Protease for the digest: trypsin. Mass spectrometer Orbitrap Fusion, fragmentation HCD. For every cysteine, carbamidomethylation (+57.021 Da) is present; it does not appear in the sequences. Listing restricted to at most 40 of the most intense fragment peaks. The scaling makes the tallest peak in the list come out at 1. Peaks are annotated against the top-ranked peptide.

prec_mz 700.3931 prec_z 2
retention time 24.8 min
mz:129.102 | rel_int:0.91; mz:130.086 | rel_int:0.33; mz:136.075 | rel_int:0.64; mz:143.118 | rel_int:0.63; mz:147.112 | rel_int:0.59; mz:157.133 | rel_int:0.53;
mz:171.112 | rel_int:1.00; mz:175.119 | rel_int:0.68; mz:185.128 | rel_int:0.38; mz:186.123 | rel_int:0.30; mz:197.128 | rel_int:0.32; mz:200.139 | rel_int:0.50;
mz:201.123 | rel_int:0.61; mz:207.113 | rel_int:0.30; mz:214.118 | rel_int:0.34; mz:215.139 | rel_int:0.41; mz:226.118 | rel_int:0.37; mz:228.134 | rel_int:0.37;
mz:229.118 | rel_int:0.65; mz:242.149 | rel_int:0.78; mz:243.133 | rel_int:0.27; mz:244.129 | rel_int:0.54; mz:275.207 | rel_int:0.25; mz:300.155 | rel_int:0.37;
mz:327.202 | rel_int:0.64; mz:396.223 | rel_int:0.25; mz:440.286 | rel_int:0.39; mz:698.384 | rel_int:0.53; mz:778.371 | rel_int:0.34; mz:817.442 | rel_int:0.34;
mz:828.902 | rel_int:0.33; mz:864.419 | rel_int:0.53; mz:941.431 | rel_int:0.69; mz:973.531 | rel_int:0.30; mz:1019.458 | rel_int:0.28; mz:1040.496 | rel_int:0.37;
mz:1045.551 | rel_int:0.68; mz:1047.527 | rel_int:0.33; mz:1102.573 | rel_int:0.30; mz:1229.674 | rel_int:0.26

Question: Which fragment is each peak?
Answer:
y1-H2O+ 129.102
y1-NH3+ 130.086
a2+ 143.118
y1+ 147.112
b2+ 171.112
b3+ 242.149
y2+ 275.207
int. ALD 300.155
y7+ 817.442
y9+ 1045.551
y11+ 1229.674

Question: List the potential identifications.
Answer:
1) VAALDLNEEAVKK (0.99)